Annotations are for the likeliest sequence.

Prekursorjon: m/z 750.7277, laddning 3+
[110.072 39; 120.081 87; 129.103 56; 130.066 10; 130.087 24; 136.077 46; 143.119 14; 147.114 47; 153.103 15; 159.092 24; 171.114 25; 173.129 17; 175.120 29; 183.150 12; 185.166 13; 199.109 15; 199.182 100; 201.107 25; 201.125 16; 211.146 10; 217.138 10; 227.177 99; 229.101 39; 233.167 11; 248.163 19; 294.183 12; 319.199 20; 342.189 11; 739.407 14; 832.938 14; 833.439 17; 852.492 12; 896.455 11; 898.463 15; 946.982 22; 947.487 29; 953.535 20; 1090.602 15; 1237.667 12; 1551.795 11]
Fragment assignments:
ion	m/z
immonium H	110.072
immonium F	120.081
y1-H2O	129.103
y1-NH3	130.087
immonium Y	136.077
int. VA-CO	143.119
y1	147.114
int. VA	171.114
a2	199.182
int. MP-CO	201.107
y4-NH3^2+	201.125
b2	227.177
int. MP	229.101
y2	248.163
y3	319.199
int. LMP	342.189
y7	739.407
y15^2+	832.938
y15^2+ 13C	833.439
y8	852.492
y16^2+	898.463
y17^2+	946.982
y17^2+ 13C	947.487
y9	953.535
y10	1090.602
y11	1237.667
y14	1551.795
Rank 1: ILMPMINEAFHTLYTGVATK
Posterior probability: 99%
Modified residues: none | Theoretical neutral mass: 2249.1588 Da | Bond coverage: 13 of 19 | Observed mass: 2249.161 Da

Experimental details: The proteins underwent trypsin digestion. Fragmentation technique: HCD.